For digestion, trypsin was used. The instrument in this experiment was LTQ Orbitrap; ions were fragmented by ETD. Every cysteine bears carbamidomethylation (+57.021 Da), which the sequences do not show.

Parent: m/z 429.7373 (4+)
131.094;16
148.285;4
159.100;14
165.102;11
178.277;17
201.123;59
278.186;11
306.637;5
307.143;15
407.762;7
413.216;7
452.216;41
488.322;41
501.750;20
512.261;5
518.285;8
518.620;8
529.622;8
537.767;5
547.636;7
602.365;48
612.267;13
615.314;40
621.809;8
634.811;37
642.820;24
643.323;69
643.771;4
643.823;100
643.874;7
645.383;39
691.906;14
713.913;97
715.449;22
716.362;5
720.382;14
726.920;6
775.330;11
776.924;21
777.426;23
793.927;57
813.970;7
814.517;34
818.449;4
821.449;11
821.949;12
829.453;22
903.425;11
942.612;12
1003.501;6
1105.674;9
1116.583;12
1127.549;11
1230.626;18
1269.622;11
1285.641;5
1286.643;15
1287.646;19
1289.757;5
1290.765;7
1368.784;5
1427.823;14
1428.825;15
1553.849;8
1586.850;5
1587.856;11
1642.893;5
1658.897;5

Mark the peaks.
y2 (307.143) | z1 (131.094) | z5 (612.267) | z5²⁺ (306.637) | z6 (775.330) | z7 (903.425) | z7²⁺ (452.216) | z8²⁺ (501.750) | z10²⁺ (615.314) | z12²⁺ (720.382) | z13²⁺ (776.924) | z13³⁺ (518.285) | c1 (165.102) | c2 (278.186) | c4 (488.322) | c5 (602.365) | c6 (715.449) | c7 (814.517) | c8 (942.612) | c9 (1105.674) | c11 (1289.757) | c11²⁺ (645.383) | c12²⁺ (713.913) | c13 (1586.850) | c13²⁺ (793.927) | c13³⁺ (529.622) | z8+H (1003.501) | z9+H (1116.583) | z10+H (1230.626) | z13+H (1553.849) | z13³⁺ 13C (518.620) | z13²⁺ 13C (777.426) | c11 13C (1290.765)

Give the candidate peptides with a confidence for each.
1) FIIPNIVKYSPHCK (high, 99%)